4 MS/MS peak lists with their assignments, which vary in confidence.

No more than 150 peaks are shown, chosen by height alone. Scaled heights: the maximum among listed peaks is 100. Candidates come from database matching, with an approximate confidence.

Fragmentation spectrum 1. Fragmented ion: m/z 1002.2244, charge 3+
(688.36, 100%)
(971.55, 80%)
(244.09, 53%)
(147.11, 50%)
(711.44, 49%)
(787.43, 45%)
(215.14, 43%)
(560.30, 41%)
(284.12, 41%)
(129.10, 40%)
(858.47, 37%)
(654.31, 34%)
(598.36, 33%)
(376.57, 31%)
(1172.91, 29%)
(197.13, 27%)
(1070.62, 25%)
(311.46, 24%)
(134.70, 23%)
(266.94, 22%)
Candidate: LKVEQIPADIGAEITLDQVLAVGAGDQIK [90%]
Intensity explained: 80%
Peak identities: 129.10 y(1)-H2O, 147.11 y(1), 197.13 internal-IT-H2O, 215.14 internal-IT, 244.09 internal-DQ, 284.12 internal-PAD, 560.30 y(5), 598.36 b(5), 688.36 y(7), 711.44 b(6), 787.43 y(8), 858.47 y(9), 971.55 y(10), 1070.62 y(11)

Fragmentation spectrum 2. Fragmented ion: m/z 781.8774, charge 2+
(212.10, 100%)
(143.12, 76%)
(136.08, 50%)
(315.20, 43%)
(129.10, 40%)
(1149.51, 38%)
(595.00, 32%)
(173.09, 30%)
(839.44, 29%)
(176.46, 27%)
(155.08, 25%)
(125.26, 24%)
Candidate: ATGIAC[+57.0215]DIADVDSVR [60%]
Peak identities: 155.08 b(2)-H2O, 173.09 b(2), 212.10 b(3)-H2O, 1149.51 y(10)

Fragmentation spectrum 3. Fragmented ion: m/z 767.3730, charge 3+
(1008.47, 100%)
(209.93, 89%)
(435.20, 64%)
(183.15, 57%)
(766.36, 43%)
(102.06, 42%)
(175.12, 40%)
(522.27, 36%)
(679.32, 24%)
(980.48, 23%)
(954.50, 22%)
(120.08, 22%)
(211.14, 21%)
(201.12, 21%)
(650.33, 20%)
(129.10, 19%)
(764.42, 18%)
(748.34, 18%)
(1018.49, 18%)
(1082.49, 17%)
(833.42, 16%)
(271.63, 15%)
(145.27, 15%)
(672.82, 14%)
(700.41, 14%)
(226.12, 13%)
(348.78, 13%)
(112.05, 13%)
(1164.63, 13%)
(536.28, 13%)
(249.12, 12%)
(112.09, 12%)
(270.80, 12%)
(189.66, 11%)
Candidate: RYDPFSIEPLGDM[+15.9949]LQSM[+15.9949]LR [90%]
Intensity explained: 48%
Peak identities: 102.06 E immonium, 112.09 R-NH3 immonium, 120.08 F immonium, 175.12 y(1), 435.20 b(3), 522.27 y(4), 650.33 y(5), 679.32 b(5), 748.34 b(6)-H2O, 980.48 a(8), 1008.47 b(8), 1018.49 y(9)-CH4SO, 1082.49 y(9)

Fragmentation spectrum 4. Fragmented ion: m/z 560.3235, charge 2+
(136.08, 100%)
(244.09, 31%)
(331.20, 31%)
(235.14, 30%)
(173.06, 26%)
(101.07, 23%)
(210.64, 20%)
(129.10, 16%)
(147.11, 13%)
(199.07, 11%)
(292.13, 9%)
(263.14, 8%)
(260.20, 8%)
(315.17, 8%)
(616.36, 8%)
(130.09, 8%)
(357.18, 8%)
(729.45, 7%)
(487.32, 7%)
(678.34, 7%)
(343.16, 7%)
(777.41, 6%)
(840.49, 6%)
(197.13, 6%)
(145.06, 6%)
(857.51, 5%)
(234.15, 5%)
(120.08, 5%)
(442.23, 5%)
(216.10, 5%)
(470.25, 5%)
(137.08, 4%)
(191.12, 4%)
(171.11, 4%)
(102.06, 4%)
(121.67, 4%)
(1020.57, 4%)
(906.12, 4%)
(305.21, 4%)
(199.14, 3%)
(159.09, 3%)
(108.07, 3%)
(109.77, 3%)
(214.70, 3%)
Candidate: VYQLEGGILK [99%]
Intensity explained: 62%
Peak identities: 101.07 Q immonium, 102.06 E immonium, 129.10 y(1)-H2O, 130.09 y(1)-NH3, 136.08 Y immonium, 137.08 Y immonium 13C, 147.11 y(1), 171.11 internal-GI, 235.14 a(2), 244.09 internal-EGG, 260.20 y(2), 263.14 b(2), 292.13 internal-YQ, 357.18 internal-LEGG, 487.32 y(5), 616.36 y(6), 729.45 y(7), 840.49 y(8)-NH3, 857.51 y(8), 1020.57 y(9)

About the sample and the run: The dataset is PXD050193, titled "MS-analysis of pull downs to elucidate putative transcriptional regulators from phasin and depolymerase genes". Biological source: Cupriavidus necator H16. The enzyme used for digestion was trypsin. Recorded on Q Exactive HF. Peaks come from MaxQuant's processed lists, in which most multiply charged fragments are given as 1+.